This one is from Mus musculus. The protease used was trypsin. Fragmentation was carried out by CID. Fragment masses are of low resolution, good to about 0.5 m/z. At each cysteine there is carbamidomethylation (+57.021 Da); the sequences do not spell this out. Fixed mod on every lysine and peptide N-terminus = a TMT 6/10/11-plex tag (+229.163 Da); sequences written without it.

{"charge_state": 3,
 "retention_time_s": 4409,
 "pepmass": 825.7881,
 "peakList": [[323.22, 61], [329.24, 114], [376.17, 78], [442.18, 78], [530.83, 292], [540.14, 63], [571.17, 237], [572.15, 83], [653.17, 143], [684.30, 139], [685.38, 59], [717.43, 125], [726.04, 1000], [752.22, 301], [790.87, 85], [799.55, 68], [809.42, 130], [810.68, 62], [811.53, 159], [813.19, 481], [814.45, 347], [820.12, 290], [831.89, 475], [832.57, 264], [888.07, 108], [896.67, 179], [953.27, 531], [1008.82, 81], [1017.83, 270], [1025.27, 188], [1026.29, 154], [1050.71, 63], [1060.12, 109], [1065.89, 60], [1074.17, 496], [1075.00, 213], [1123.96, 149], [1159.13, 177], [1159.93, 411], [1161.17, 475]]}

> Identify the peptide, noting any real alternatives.
#1 VLELEPDNFEATNELRK (very high, 99%)

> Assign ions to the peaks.
y1: 376.17
y3²⁺: 323.22
y7²⁺: 530.83
y10²⁺: 726.04
y12²⁺: 831.89
y13²⁺: 896.67
y14²⁺: 953.27
y15²⁺: 1017.83
y16²⁺: 1074.17
b1: 329.24
b2: 442.18
b3: 571.17
b4: 684.30
b5: 813.19
b7: 1025.27
b16²⁺: 1050.71
y15-NH3²⁺ or y15-H2O²⁺: 1008.82
b3+i: 572.15
b4+i: 685.38
b7+i: 1026.29

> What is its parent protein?
RNA polymerase II-associated protein 3 (Rpap3, Q9D706), residues 228 to 244.

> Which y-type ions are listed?
y1, y3, y7, y10, y12, y13, y14, y15 and y16.